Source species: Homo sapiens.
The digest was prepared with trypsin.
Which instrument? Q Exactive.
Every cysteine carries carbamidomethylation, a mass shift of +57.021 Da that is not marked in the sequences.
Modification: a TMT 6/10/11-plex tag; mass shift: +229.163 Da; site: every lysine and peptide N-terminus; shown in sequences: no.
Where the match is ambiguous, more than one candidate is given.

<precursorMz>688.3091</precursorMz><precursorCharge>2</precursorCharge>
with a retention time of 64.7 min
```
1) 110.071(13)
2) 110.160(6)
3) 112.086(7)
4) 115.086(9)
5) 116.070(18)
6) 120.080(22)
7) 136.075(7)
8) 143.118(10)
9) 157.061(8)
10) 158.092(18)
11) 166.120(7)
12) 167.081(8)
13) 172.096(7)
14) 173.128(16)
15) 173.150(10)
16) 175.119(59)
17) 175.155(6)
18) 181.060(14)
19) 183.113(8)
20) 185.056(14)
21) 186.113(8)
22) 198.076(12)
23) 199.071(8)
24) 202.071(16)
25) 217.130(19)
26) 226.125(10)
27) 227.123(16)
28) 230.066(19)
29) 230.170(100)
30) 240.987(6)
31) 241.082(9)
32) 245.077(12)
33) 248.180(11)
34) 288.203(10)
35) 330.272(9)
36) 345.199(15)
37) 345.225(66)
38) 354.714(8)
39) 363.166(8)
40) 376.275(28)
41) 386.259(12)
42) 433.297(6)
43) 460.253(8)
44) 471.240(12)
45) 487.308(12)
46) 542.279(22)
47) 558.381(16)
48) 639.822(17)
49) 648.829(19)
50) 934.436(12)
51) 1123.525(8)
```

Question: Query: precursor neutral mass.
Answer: 1374.604 Da, which is the difference m/z − 1.00728 multiplied by 2.

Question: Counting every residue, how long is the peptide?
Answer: 10 residues in total.

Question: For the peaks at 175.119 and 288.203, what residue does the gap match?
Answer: The observed gap, 113.084, agrees with the residue mass of leucine or isoleucine (L/I), 113.084.

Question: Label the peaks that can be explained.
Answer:
imm(R-NH3)	112.086
imm(F)	120.080
y(1)-NH3+	158.092
y(1)+	175.119
whole tag	230.170
y(2)+	288.203
b(1)+	345.199
y(3)+	345.225
y(4)+	460.253
b(3)-H3PO4+	471.240
b(4)-H3PO4+	542.279

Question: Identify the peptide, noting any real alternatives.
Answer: DGS(+79.97)AFEDGLR
Est. probability: 99%
Could also be: nothing close